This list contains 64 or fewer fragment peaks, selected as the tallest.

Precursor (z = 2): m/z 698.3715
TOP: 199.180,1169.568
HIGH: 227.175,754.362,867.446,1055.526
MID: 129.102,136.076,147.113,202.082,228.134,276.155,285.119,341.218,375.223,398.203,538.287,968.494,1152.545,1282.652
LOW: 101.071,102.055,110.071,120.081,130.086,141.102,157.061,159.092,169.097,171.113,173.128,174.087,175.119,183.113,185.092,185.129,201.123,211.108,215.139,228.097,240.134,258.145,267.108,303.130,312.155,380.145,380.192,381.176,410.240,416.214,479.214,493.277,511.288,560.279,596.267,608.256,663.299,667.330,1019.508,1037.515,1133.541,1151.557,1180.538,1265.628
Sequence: IINSTISEYVEK, 99%
Modified residues: none
Formula: C62H102N14O22
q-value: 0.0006
Measured neutral mass: 1394.728 Da
Peaks accounted for: 102.055 (imm(E)) | 129.102 (y1-H2O) | 130.086 (y1-NH3) | 136.076 (imm(Y)) | 147.113 (y1) | 173.128 (internal IS-CO) | 174.087 (internal NS-CO) | 183.113 (internal IS-H2O) | 199.180 (a2) | 201.123 (internal IS) | 202.082 (internal NS) | 215.139 (internal TI) | 227.175 (b2) | 228.134 (internal IN) | 258.145 (y2-H2O) | 276.155 (y2) | 285.119 (internal NST-H2O) | 303.130 (internal NST) | 341.218 (b3) | 375.223 (y3) | 380.145 (internal SEY) | 410.240 (b4-H2O) | 416.214 (internal INST) | 479.214 (internal SEYV) | 511.288 (b5-H2O) | 538.287 (y4) | 667.330 (y5) | 754.362 (y6) | 867.446 (y7) | 968.494 (y8) | 1037.515 (y9-H2O) | 1055.526 (y9) | 1151.557 (y10-H2O) | 1152.545 (y10-NH3) | 1169.568 (y10) | 1265.628 (y11-NH3) | 1282.652 (y11)

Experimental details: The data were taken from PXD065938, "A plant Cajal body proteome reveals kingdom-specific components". Species of origin: Nicotiana benthamiana. The sample: material: leaf; extract: streptavidin-enriched biotinylated proteins; treatment: biotin labelling; method: Q Exactive HF, top7; pooled peak list. Digestion of the proteins employed trypsin. The peak lists were processed by MaxQuant, which moves fragments of known charge to their 1+ m/z.